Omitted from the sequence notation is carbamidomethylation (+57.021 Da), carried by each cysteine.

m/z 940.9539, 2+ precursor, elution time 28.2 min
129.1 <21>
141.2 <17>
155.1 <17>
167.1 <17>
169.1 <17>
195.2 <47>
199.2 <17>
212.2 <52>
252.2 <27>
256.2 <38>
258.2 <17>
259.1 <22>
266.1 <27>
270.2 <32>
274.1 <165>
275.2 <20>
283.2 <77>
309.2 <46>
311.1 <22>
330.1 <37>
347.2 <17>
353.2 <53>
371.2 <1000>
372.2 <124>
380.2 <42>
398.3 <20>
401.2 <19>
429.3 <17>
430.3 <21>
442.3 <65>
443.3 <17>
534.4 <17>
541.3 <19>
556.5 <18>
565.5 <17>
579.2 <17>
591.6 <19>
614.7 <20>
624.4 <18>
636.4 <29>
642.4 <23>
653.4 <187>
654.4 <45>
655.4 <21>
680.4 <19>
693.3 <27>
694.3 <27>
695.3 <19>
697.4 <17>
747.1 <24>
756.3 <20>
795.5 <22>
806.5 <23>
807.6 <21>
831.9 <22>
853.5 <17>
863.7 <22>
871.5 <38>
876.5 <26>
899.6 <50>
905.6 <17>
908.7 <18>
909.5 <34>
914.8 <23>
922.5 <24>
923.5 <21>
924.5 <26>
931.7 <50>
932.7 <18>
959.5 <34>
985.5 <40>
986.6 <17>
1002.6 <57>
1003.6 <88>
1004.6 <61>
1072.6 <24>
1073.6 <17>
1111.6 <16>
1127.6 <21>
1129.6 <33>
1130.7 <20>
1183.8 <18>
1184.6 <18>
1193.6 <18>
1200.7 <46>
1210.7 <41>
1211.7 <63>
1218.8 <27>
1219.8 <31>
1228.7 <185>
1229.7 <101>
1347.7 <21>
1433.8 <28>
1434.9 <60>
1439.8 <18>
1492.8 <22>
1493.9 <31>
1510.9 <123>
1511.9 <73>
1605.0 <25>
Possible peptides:
1) TPAKDETQNSGVPNAPPGT [high]
Elemental formula: C78H125N23O31 | Monoisotopic mass: 1879.8912 Da | Precursor mass error: +1.1 ppm | Bond coverage: 11 of 18 | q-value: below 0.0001 | From protein: Filamin/ABP280 repeat-containing protein (TGME49_271780, S8F1N8) | Location: 2759-2777 | Species: Toxoplasma gondii | Order not fixed by the main ion series: T1-A3, D5-E6, T7-Q8, P13-N14, P17-T19
Matched peaks: 252.2 b3-H2O, 256.2 y3-H2O, 270.2 b3, 274.1 y3, 353.2 y4-H2O, 371.2 y4, 372.2 y4 isotope, 380.2 b4-H2O, 398.3 b4, 442.3 y5, 443.3 y5 isotope, 636.4 y7-NH3, 642.4 b6, 653.4 y7, 654.4 y7 isotope, 806.5 y16++, 871.5 b8, 985.5 b9, 986.6 b9 isotope, 1072.6 b10, 1073.6 b10 isotope, 1129.6 b11, 1130.7 b11 isotope, 1210.7 b12-H2O, 1211.7 b12-NH3, 1228.7 b12, 1229.7 b12 isotope, 1492.8 b15-H2O, 1493.9 b15-NH3, 1510.9 b15, 1511.9 b15 isotope

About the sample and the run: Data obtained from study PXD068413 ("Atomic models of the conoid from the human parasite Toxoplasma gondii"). Source organism: Toxoplasma gondii. Digest: trypsin. Acquired on Orbitrap Eclipse. Low-resolution MS/MS; allow 0.5 m/z on fragment masses.